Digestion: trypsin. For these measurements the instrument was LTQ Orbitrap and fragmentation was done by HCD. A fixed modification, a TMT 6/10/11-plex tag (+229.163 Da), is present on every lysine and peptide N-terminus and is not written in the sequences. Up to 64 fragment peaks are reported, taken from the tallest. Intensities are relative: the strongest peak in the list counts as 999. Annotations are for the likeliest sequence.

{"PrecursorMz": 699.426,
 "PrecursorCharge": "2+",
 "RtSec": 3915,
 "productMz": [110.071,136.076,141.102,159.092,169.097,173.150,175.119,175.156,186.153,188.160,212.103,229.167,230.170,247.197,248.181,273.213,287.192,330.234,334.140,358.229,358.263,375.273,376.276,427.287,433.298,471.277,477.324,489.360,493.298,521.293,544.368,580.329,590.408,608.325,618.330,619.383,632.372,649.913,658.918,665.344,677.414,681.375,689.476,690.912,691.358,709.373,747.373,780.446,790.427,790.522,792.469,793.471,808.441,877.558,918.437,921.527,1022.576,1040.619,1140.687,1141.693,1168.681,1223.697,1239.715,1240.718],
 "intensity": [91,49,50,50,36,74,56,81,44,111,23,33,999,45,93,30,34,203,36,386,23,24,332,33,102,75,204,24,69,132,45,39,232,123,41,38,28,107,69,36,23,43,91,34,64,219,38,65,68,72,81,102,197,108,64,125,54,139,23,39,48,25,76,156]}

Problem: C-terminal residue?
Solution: K (lysine).

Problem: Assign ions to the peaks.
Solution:
  376.276 y1 +K
  477.324 y2 +T
  590.408 y3 +L
  689.476 y4 +V
  790.522 y5 +T
  877.558 y6 +S
  1040.619 y7 +Y
  358.229 b1 +Q
  521.293 b2 +Y
  608.325 b3 +S
  709.373 b4 +T
  808.441 b5 +V
  921.527 b6 +L
  1022.576 b7 +T
  358.263 y1-H2O
  691.358 b4-H2O
  790.427 b5-H2O
  330.234 a1
  493.298 a2
  580.329 a3
  681.375 a4
  780.446 a5
  690.912 precursor-NH3^2
  136.076 immonium Y
  230.170 intact tag

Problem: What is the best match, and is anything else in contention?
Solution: QYSTVLTK (very high)

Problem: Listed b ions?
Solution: b1, b2, b3, b4, b5, b6 and b7.